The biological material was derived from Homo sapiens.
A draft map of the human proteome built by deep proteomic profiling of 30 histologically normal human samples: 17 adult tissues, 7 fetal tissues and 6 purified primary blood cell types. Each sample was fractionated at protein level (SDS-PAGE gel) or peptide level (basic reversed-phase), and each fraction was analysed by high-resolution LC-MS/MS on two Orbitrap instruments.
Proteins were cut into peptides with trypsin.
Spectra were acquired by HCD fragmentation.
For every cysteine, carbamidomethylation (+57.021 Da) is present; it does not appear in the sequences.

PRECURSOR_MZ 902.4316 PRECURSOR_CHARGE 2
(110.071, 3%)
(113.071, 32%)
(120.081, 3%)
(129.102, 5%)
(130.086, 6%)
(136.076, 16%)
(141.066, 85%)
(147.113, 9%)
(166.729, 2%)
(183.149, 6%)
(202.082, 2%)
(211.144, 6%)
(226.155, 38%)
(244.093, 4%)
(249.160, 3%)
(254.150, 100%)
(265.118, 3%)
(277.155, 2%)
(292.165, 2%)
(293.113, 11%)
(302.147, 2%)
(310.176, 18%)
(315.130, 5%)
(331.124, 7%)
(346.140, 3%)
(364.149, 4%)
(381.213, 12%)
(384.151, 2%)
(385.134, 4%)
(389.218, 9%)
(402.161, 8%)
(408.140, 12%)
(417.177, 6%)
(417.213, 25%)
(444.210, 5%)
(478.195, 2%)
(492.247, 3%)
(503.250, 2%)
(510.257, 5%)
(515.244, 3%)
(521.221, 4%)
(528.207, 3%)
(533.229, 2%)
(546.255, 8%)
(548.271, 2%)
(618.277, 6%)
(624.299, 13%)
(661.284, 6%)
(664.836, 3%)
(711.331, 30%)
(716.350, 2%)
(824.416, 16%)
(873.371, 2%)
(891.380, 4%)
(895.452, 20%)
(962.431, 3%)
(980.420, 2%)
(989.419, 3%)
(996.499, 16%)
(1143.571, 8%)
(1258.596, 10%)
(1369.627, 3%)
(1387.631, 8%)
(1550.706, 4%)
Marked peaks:
254.150: b2+
141.066: b1+
226.155: a2+
113.071: a1+
711.331: y6+
417.213: b3+
895.452: y8+
310.176: y2+
136.076: imm Y
996.499: y9+
824.416: y7+
624.299: y5+
381.213: y3+
408.140: int YED
293.113: int YE
1258.596: y11+
389.218: a3+
147.113: y1+
402.161: int SNEA
1143.571: y10+
1387.631: y12+
546.255: b4+
331.124: int SNE
130.086: y1-NH3+
661.284: b5+
510.257: y4+
315.130: int NEA
129.102: y1-H2O+
444.210: int LSNE
244.093: int NE
1550.706: y13+
891.380: b7-H2O+
364.149: int DFT
521.221: int LYED
1369.627: y12-H2O+
492.247: y4-H2O+
265.118: int YE-CO
249.160: int LY-CO
120.081: imm F
962.431: b8-H2O+
346.140: int DFT-H2O
202.082: int SN
292.165: y2-H2O+
478.195: int NEAY
277.155: int LY
Possible sequences: {"(carb)-PLYEDFTALSNEAYK": "secure, 99%"}
PTMs: carbamylation on the N-terminus
Formula: C82H118N18O28
Calculated mass: 1802.8363 Da
Share of listed intensity explained: 91%
Protein: Angiotensin-converting enzyme (ACE, P12821)
Protein positions: 202-216
Precursor neutral mass: 1802.849 Da
Stretches of unproven order: none